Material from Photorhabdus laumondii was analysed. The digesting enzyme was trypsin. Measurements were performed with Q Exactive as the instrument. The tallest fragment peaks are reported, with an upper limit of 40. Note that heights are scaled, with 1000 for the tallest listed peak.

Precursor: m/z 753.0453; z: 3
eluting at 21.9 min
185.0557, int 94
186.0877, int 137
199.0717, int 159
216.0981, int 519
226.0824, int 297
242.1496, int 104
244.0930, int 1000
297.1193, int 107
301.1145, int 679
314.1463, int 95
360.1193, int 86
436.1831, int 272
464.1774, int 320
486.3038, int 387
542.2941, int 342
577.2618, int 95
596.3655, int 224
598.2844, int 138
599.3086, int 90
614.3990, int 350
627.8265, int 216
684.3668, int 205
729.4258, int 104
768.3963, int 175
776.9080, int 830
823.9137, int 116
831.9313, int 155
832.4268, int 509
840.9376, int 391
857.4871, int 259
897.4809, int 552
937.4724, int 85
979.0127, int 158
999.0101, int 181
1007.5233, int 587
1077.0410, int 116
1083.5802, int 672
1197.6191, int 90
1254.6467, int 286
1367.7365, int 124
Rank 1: NEGYLQGQLGNPEGADKPNKK - firm
PTMs: none
Calculated mass: 2256.1135 Da
Precursor error: +0.3 ppm
Bonds covered: 13 of 20
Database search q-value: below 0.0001
From protein: Fructose-bisphosphate aldolase (fbaA, A0A6L9JJG4)
Taxon: Photorhabdus laumondii
Measured neutral mass: 2256.114 Da
Order not shown by the fragments: N1-E2, G7-Q8, P12-E13, G14-A15, P18-K21
Explained peaks:
| m/z | ion |
|---|---|
| 244.0930 | b2 |
| 776.9080 | y15^2 |
| 301.1145 | b3 |
| 1083.5802 | y10 |
| 1007.5233 | y19^2 |
| 897.4809 | y17^2 |
| 216.0981 | a2 |
| 832.4268 | y16-17^2 |
| 840.9376 | y16^2 |
| 486.3038 | y4 |
| 614.3990 | y5 |
| 542.2941 | y10^2 |
| 464.1774 | b4 |
| 226.0824 | b2-18 |
| 1254.6467 | y12 |
| 436.1831 | a4 |
| 857.4871 | y8 |
| 627.8265 | y12^2 |
| 684.3668 | y13^2 |
| 999.0101 | y19-17^2 |
| 768.3963 | y15-17^2 |
| 979.0127 | y18^2 |
| 831.9313 | y16-18^2 |
| 598.2844 | int(PEGADK) |
| 186.0877 | int(QG) |
| 1367.7365 | y13 |
| 242.1496 | int(LQ) |
| 729.4258 | y6 |
| 314.1463 | int(QGQ) |
| 577.2618 | b5 |
| 1197.6191 | y11 |